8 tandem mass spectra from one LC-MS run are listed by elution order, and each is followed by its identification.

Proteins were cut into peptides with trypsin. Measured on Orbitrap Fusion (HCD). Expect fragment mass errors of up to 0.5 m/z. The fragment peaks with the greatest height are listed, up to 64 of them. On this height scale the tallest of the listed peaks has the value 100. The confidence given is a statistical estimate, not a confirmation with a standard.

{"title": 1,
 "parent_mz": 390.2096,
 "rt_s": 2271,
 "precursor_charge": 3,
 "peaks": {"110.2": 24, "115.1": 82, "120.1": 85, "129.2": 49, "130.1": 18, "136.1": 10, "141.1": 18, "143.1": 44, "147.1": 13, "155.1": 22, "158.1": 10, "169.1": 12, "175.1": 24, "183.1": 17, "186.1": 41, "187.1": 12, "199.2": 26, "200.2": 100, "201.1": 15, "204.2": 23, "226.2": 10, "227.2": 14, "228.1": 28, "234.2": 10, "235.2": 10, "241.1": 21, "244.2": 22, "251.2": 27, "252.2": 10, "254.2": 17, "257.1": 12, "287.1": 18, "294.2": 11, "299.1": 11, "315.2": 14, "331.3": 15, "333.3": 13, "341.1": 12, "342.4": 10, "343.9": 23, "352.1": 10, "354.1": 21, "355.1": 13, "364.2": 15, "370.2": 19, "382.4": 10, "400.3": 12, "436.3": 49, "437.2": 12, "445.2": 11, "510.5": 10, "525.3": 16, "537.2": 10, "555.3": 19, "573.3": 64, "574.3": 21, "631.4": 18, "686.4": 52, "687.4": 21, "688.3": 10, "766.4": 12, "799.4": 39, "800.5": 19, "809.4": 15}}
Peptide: AANIILHCEGK (confidence 90%)
Assigned peaks: 115.1 a2, 573.3 y5, 686.4 y6, 129.2 y1-H2O or b3^2, 436.3 y4, 143.1 b2, 799.4 y7, 110.2 imm H, 204.2 y2, 343.9 y6^2, 574.3 y5 13C, 687.4 y6 13C, 370.2 b4, 800.5 y7 13C, 287.1 y5^2, 315.2 y3-H2O, 333.3 y3, 147.1 y1, 437.2 y4 13C, 400.3 y7^2, 257.1 b3

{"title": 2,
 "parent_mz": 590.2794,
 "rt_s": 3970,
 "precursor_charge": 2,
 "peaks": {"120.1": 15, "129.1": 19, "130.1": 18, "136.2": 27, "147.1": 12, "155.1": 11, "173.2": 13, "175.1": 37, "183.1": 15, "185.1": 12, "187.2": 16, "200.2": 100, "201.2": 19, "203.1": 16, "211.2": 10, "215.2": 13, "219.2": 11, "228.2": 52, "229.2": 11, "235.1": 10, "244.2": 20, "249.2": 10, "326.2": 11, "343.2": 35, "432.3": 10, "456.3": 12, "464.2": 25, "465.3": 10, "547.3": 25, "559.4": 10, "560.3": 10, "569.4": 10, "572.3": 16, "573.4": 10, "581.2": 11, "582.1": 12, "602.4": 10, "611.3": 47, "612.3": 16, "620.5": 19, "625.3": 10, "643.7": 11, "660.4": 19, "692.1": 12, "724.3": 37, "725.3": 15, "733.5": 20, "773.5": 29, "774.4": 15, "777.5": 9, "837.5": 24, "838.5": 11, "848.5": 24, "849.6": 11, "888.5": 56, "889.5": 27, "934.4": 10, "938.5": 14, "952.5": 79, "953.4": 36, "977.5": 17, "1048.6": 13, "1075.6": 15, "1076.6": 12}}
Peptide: NLDLIM[+15.9949]GCER (confidence 90%)
Assigned peaks: 200.2 a2, 952.5 y8, 228.2 b2, 611.3 y5, 175.1 y1, 724.3 y6, 953.4 y8 13C, 343.2 b3, 773.5 b7, 464.2 y4, 837.5 y7, 977.5 a9, 612.3 y5 13C, 725.3 y6 13C, 774.4 b7 13C, 456.3 b4, 581.2 prec-H2O^2, 838.5 y7 13C, 326.2 b3-NH3, 211.2 b2-NH3, 569.4 b5, 465.3 y4 13C

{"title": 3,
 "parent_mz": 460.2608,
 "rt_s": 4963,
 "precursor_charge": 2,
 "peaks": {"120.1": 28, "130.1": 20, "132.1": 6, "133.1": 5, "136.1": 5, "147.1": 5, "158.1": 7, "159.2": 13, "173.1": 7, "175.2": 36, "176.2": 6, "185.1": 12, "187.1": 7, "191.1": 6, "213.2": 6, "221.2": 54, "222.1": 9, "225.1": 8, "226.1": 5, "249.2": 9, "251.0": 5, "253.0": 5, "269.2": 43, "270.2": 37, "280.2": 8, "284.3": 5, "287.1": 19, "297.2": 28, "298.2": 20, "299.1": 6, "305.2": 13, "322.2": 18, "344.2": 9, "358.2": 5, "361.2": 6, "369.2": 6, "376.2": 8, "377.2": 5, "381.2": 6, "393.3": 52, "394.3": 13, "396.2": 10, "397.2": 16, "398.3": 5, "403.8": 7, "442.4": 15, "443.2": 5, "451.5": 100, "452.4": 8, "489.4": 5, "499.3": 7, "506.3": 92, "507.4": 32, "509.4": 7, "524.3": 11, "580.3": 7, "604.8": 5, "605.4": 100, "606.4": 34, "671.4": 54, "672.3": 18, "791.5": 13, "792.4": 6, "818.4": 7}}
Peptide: QWVLAFR (confidence 99%)
Share of listed intensity explained: 58% | Order not fixed by the main ion series: none
Assigned peaks: 451.5 prec-H2O^2, 605.4 y5, 506.3 y4, 393.3 y3, 175.2 y1, 606.4 y5 13C, 507.4 y4 13C, 297.2 b2-H2O, 120.1 imm F, 287.1 a2, 322.2 y2, 397.2 b3-NH3, 305.2 y2-NH3, 159.2 imm W, 791.5 y6, 394.3 y3 13C, 396.2 b3-H2O, 376.2 y3-NH3, 158.1 y1-NH3, 580.3 b5-H2O, 499.3 a4, 792.4 y6 13C, 398.3 b3-NH3 13C, 489.4 y4-NH3

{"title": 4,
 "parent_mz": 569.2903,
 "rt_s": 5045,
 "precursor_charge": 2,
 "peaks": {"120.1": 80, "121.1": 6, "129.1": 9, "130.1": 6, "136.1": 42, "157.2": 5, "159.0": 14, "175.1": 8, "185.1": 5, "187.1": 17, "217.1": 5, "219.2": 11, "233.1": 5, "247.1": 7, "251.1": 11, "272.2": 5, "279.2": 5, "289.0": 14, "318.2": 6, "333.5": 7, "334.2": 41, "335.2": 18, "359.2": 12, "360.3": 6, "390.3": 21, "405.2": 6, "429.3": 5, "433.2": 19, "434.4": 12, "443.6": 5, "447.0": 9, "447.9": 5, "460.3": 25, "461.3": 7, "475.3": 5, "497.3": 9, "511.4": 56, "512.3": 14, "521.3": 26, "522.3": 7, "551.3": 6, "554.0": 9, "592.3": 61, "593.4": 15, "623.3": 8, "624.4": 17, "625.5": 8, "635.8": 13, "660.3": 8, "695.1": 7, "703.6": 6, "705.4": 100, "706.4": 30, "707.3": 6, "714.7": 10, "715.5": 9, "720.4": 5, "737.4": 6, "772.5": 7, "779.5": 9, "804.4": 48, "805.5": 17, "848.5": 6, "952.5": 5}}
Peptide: DAFVLASVGCR (confidence 90%)
Assigned peaks: 705.4 y7, 120.1 imm F, 592.3 y6, 804.4 y8, 334.2 b3, 706.4 y7 13C, 521.3 y5, 433.2 b4, 335.2 y3, 805.5 y8 13C, 187.1 b2, 593.4 y6 13C, 159.0 a2, 175.1 y1, 522.3 y5 13C, 405.2 a4, 318.2 y3-NH3, 157.2 y1-H2O

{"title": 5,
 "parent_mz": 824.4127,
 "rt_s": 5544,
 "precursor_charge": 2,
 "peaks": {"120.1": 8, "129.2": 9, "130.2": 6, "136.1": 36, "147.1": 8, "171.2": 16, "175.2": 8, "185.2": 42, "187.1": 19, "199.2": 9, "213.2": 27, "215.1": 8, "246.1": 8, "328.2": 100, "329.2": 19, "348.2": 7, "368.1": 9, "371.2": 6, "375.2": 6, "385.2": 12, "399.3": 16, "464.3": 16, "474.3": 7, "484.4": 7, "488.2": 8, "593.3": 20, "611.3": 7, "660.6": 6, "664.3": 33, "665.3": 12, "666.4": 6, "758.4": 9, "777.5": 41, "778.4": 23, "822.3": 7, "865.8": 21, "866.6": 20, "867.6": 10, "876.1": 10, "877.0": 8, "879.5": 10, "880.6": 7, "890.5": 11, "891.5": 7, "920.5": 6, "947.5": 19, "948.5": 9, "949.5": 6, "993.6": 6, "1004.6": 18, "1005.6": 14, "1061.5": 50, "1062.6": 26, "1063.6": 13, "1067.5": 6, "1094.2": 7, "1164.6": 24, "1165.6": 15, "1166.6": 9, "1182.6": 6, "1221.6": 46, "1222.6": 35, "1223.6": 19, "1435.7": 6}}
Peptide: VLDVGCGGGILAESMAR (confidence 90%)
Assigned peaks: 328.2 b3, 1061.5 y11, 1221.6 y13, 185.2 a2, 777.5 y7, 1222.6 y13 13C, 664.3 y6, 213.2 b2, 1062.6 y11 13C, 1164.6 y12, 778.4 y7 13C, 593.3 y5, 947.5 y9, 1004.6 y10, 399.3 a4, 464.3 y4, 1165.6 y12 13C, 1005.6 y10 13C, 665.3 y6 13C, 890.5 y8, 758.4 b9, 948.5 y9 13C, 246.1 y2, 175.2 y1, 891.5 y8 13C, 611.3 y13^2, 474.3 y9^2, 484.4 b5, 1435.7 y15

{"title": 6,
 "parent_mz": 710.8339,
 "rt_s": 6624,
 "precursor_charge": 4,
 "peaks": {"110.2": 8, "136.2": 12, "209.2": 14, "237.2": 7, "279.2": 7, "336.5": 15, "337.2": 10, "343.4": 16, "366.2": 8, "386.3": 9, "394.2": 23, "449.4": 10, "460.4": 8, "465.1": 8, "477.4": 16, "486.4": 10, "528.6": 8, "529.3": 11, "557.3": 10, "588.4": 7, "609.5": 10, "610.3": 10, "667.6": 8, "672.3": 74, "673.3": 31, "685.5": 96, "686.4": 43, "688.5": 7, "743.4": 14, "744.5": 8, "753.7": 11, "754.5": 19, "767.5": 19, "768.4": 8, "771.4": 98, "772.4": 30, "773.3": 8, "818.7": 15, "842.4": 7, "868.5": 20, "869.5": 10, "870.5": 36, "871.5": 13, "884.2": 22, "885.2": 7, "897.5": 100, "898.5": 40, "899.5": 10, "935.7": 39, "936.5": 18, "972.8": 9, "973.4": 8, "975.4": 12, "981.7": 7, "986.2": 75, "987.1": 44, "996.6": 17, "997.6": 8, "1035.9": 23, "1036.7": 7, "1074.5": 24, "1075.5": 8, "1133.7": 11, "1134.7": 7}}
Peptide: HAGQYDVVTCMEMLEHVPDPQSVVR (confidence 90%)
Assigned peaks: 897.5 y8, 771.4 b7, 685.5 y6, 986.2 y17^2, 672.3 b6, 686.4 y6 13C, 898.5 y8 13C, 935.7 y16^2, 870.5 b8, 673.3 b6 13C, 772.4 b7 13C, 1074.5 b10, 394.2 b4, 1035.9 y18^2, 884.2 y15^2, 996.6 y9, 343.4 y6^2, 818.7 y14^2, 743.4 a7, 209.2 b2, 871.5 b8 13C, 136.2 imm Y, 1133.7 y10, 486.4 b9^2, 449.4 y8^2, 557.3 b5, 386.3 b7^2, 972.8 b17^2, 460.4 y4, 1075.5 b10 13C, 110.2 imm H, 366.2 a4, 997.6 y9 13C, 279.2 b5^2, 842.4 a8, 688.5 y12^2, 588.4 y5, 1134.7 y10 13C

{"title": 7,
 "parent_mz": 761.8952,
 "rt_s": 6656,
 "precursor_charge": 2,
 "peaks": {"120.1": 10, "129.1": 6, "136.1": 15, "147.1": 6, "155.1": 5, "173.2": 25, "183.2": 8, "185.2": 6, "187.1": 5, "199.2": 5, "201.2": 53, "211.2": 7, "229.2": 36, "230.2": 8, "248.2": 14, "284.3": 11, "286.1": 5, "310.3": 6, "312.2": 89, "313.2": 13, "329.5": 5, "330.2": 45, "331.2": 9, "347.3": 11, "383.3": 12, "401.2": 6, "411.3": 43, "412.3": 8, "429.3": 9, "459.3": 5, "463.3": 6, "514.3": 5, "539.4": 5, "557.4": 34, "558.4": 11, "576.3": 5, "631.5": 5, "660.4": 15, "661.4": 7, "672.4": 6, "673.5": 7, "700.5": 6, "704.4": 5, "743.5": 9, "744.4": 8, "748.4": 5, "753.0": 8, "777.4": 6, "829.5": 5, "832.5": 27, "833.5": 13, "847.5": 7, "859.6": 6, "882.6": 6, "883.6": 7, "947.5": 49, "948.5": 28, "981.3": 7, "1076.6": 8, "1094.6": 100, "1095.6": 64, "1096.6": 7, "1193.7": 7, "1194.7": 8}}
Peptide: DLTVFDATCPLVTK (confidence 90%)
Assigned peaks: 1094.6 y10, 312.2 b3-H2O, 1095.6 y10 13C, 201.2 a2, 947.5 y9, 330.2 b3, 411.3 b4-H2O, 229.2 b2, 557.4 y5, 832.5 y8, 660.4 y6, 248.2 y2, 833.5 y8 13C, 347.3 y3, 120.1 imm F, 743.5 y7-H2O, 429.3 b4, 753.0 prec-H2O^2, 412.3 b4-H2O 13C, 1076.6 y10-H2O, 661.4 y6 13C, 211.2 b2-H2O, 673.5 b6-H2O, 1193.7 y11, 147.1 y1, 129.1 y1-H2O, 401.2 a4, 704.4 y13^2, 576.3 b5

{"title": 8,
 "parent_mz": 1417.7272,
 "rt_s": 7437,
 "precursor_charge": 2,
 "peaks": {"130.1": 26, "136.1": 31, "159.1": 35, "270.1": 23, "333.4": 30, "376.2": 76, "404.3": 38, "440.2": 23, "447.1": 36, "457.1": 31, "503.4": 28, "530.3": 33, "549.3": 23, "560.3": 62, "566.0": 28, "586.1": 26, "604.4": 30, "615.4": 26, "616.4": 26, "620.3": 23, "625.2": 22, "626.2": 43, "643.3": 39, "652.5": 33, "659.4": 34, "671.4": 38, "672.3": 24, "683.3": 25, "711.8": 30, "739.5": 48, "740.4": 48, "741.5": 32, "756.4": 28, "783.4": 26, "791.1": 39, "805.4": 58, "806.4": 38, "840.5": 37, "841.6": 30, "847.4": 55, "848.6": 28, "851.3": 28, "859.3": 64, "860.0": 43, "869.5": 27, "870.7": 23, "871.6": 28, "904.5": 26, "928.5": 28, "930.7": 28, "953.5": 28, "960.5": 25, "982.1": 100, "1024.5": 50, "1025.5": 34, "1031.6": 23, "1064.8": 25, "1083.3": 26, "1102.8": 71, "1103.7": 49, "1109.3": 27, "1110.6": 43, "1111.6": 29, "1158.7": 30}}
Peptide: DVLETLGTDKQPSDVLVALGYASWEK (confidence 90%)
Share of listed intensity explained: 17% | Order not fixed by the main ion series: D1-E4, T5-L6, G7-V17, S23-K26
Assigned peaks: 1024.5 y9, 671.4 b6, 840.5 y7, 159.1 imm W, 1025.5 y9 13C, 457.1 b4, 136.1 imm Y, 953.5 y8, 783.4 y6, 130.1 y1-NH3, 620.3 y5, 549.3 y4